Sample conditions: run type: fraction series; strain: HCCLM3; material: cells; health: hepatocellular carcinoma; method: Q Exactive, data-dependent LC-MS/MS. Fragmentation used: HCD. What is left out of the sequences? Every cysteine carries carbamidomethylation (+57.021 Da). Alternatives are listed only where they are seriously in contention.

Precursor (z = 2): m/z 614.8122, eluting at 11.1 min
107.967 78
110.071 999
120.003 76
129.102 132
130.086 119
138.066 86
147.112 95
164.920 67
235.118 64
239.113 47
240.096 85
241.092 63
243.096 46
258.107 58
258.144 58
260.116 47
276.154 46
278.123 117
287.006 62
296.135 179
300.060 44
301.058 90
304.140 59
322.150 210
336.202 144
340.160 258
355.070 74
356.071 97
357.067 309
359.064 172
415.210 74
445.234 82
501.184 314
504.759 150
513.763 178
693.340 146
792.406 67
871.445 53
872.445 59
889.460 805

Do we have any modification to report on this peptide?
No modification to report.

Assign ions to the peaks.
147.11: y1 +K, 276.15: y2 +E, 693.34: y6, 792.41: y7 +V, 889.46: y8 +P, 445.23: y8^2+, 513.76: y9^2+ +H, 340.16: b3 +TTH, 129.10: y1-H2O, 130.09: y1-NH3, 258.14: y2-H2O, 871.45: y8-H2O, 504.76: y9-H2O^2+, 322.15: b3-H2O, 235.12: internal HP, 239.11: internal TH, 110.07: Imm-H, 872.45: y8-H2O M+1

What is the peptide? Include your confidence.
1. TTHPVTNTTEK [0.99]

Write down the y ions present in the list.
y1, y2, y6, y7, y8 and y9.